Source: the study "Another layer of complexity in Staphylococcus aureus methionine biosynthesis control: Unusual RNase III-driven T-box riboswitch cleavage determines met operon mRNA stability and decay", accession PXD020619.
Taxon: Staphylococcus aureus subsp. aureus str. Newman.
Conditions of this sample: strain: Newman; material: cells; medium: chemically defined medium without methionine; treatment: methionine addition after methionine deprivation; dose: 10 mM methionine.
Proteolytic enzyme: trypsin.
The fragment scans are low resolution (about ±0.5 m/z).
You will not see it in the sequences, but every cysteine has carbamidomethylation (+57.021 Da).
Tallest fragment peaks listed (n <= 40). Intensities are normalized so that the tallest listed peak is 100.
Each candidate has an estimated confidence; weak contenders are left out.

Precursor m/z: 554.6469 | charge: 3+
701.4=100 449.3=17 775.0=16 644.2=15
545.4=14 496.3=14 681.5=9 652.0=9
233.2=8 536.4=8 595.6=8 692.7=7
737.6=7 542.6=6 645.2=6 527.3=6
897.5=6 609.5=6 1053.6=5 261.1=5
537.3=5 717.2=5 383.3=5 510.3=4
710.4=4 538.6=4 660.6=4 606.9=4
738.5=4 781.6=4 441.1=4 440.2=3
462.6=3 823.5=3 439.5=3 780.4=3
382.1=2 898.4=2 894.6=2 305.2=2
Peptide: LFNGLK(+8)DEGAILMPK(+8) - confident, 99%
Modified residues: a heavy SILAC label on K6 and a heavy SILAC label on K15
Chemical formula: C63[13C]12H124N14[15N]4O21S
Intensity explained: 62%
Cleavages seen: 9 of 14
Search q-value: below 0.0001
From protein: Uncharacterized protein (NWMN_1118, A0A0H3KFY3)
Protein's organism: Staphylococcus aureus
Stretches of unproven order: G4-L5, D7-E8, G9-A10, M13-K15
Explained peaks: 701.4 is y13(2+), 775.0 is y14(2+), 644.2 is y12(2+), 545.4 is b5, 496.3 is y4, 681.5 is b6, 233.2 is a2, 737.6 is y7, 609.5 is y5, 1053.6 is b10, 261.1 is b2, 383.3 is y3, 606.9 is y11-18(2+), 738.5 is y7 M+1